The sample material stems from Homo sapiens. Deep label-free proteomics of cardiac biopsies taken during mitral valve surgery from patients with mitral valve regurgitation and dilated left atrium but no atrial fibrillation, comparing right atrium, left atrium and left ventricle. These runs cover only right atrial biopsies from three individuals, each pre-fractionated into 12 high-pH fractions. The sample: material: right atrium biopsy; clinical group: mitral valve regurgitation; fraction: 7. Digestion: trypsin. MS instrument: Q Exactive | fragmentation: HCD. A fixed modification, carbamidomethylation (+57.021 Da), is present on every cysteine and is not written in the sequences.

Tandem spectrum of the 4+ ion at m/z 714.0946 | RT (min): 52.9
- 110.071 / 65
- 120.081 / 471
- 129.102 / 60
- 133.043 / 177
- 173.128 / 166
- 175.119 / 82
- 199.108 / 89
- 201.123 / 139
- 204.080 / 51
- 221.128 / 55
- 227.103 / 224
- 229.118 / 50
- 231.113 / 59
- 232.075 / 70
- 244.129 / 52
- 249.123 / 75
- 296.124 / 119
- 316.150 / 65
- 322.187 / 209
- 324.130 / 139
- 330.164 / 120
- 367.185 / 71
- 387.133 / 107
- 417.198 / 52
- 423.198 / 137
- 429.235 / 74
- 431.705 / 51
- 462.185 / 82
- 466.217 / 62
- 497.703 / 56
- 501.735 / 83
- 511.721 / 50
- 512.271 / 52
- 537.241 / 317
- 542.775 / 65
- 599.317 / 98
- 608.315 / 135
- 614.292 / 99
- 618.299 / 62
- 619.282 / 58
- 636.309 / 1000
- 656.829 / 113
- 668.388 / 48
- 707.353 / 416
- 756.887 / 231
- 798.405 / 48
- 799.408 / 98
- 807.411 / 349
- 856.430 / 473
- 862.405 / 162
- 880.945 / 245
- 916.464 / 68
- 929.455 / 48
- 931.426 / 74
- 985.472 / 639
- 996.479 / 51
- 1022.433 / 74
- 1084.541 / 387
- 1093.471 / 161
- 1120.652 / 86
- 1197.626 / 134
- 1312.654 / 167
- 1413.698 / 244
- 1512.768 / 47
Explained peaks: 175.119 y(1)+ | 322.187 y(2)+ | 614.292 y(4)+ | 799.408 y(6)+ | 856.430 y(7)+ | 985.472 y(8)+ | 1084.541 y(9)+ | 542.775 y(9)++ | 1197.626 y(10)+ | 599.317 y(10)++ | 1312.654 y(11)+ | 656.829 y(11)++ | 1413.698 y(12)+ | 707.353 y(12)++ | 1512.768 y(13)+ | 756.887 y(13)++ | 807.411 y(14)++ | 880.945 y(15)++ | 916.464 y(16)++ | 996.479 y(17)++ | 324.130 b(3)+ | 423.198 b(4)+ | 537.241 b(5)+ | 636.309 b(6)+ | 367.185 b(7)++ | 862.405 b(8)+ | 431.705 b(8)++ | 1022.433 b(9)+ | 511.721 b(9)++ | 1093.471 b(10)+ | 798.405 y(14)-H2O++ | 618.299 b(6)-H2O+ | 619.282 b(6)-NH3+ | 608.315 a(6)+ | 173.128 TV-CO internal | 199.108 PE-CO internal | 201.123 TV internal | 204.080 CA-CO internal | 221.128 FT-CO internal | 227.103 PE internal | 229.118 DL internal | 231.113 FT-H2O internal | 232.075 CA internal | 249.123 FT internal | 316.150 VTD internal | 330.164 TDL internal | 387.133 PEC internal | 417.198 TVTD internal | 429.235 VTDL internal | 110.071 imm. H | 120.081 imm. F | 133.043 imm. C(cam)
First choice: AN[Deamidated]HVNVPECAFTVTDLVEGGKYEFR (strong)
Chemical formula: C126H189N33O41S
Calculated monoisotopic mass: 2852.3439 Da
Protein's organism: Homo sapiens
Measured neutral mass: 2852.349 Da
Order taken from the database: A1-H3, G20-K21, Y22-E23